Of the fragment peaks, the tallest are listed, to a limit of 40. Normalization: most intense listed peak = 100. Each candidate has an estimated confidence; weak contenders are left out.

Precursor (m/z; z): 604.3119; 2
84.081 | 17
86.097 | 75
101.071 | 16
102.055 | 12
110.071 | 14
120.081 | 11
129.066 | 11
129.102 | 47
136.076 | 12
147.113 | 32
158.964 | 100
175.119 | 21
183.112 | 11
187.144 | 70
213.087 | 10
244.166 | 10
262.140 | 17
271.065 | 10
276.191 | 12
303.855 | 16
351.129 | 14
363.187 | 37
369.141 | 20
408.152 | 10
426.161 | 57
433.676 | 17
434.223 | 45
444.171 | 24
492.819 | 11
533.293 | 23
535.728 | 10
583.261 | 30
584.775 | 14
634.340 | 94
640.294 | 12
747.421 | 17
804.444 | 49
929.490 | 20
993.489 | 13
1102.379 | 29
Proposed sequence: QTSSGLTVATDK (99%)
Theoretical neutral mass: 1206.6092 Da | Intensity explained: 47% | Taxon: Nitrososphaera viennensis | Termini: one end was not made by the enzyme | Order not fixed by the main ion series: Q1-S4
Annotation:
mz,ion
634.340,y6
86.097,imm. L/I
804.444,y8
129.102,y1-H2O
434.223,y4
363.187,y3
147.113,y1
444.171,b5-NH3
533.293,y5
84.081,imm. K-NH3
262.140,y2
747.421,y7
101.071,a1
213.087,b2-NH3

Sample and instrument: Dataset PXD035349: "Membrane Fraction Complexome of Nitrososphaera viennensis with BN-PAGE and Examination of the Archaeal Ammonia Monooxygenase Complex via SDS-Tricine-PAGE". The sample originates from Nitrososphaera viennensis EN76. Recorded for this sample: strain: EN76; material: membrane fraction; medium: freshwater medium with ammonium chloride and pyruvate; setting: continuous bioreactor culture; extract: n-dodecyl-beta-D-maltoside solubilised membrane proteins, gel bands. Proteins were proteolysed with trypsin. What were the spectra measured on? Q Exactive HF. Peaks come from MaxQuant's processed lists, in which most multiply charged fragments are given as 1+.